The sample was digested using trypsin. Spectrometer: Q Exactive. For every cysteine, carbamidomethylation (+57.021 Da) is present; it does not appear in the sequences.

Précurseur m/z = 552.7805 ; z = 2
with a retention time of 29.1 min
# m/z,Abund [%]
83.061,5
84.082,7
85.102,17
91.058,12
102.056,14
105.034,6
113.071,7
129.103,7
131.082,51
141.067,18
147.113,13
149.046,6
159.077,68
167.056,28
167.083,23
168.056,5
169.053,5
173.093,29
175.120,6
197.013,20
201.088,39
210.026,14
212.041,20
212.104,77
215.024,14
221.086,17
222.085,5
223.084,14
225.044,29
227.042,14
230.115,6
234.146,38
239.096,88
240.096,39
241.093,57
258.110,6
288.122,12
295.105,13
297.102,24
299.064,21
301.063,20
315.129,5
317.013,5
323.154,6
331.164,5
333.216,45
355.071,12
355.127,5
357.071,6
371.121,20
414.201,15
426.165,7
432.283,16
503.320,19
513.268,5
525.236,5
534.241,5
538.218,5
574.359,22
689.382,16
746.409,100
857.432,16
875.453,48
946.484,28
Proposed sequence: ASAEGDAAVVSK (99%)
Elemental formula: C45H77N13O19
Theoretical neutral mass: 1103.5459 Da
Mass error: +0.5 ppm
Bonds covered: 10 of 11
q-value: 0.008
Order not fixed by the main ion series: A1-S2
Labelled peaks: 84.082 = imm. K-NH3; 102.056 = imm. E; 129.103 = y(1)-H2O; 131.082 = a(2); 141.067 = b(2)-H2O; 147.113 = y(1); 159.077 = b(2); 173.093 = internal AE-CO; 201.088 = internal AE; 212.104 = b(3)-H2O; 230.115 = b(3); 234.146 = y(2); 258.110 = internal AEG; 288.122 = internal SAE; 315.129 = internal GDAA; 333.216 = y(3); 432.283 = y(4); 503.320 = y(5); 574.359 = y(6); 689.382 = y(7); 746.409 = y(8); 857.432 = y(9)-H2O; 875.453 = y(9); 946.484 = y(10)